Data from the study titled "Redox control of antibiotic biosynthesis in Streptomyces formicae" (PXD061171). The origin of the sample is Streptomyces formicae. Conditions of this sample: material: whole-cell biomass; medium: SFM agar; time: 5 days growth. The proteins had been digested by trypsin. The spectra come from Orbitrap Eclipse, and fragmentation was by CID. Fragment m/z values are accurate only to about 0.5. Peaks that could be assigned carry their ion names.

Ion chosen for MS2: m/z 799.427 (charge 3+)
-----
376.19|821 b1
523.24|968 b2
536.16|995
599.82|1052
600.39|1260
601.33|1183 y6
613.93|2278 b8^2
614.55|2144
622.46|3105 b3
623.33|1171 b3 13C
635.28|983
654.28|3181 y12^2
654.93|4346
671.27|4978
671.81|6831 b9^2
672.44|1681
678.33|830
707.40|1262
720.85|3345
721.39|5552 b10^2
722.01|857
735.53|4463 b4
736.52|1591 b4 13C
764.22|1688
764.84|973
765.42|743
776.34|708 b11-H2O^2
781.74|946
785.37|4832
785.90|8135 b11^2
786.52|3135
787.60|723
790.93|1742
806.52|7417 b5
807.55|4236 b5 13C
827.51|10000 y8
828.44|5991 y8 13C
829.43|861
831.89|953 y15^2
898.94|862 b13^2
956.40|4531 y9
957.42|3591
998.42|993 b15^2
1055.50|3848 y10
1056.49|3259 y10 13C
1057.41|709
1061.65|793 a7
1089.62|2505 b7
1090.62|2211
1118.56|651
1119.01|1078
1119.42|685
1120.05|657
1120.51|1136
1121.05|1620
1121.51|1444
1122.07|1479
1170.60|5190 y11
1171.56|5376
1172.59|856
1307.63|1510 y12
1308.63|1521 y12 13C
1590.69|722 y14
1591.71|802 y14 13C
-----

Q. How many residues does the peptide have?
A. Residue count: 19.

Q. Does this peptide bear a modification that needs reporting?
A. Yes. What should be reported: a TMTpro tag on the N-terminus.

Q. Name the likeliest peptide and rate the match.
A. [TMTpro]-AFVLAPWHDVEPEAQVAGR
Assignment confidence: 99%